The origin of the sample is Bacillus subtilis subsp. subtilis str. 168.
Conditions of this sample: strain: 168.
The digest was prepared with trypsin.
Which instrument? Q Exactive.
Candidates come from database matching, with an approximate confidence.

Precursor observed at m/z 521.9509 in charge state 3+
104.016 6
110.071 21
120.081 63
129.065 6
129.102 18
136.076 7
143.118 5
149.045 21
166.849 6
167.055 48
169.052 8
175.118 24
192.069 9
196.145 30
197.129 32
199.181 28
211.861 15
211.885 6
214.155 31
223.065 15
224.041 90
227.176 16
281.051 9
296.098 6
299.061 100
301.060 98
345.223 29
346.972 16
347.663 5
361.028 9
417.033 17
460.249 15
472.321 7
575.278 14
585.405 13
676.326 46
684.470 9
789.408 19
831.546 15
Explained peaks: 175.118: y1 +R, 345.223: y3 +GI, 460.249: y4 +D, 575.278: y5 +D, 676.326: y6 +T, 789.408: y7 +I, 227.176: b2 +LI, 199.181: a2, 120.081: F immonium
Proposed sequence: LIASGSFVITDDGIR
Certainty: 0.99
Monoisotopic mass: 1562.8304 Da | Precursor mass error: +0.3 ppm | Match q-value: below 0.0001 | Protein match: Uncharacterized protein YitL (yitL, O06747) | Location: 177-191 | Precursor neutral mass: 1562.831 Da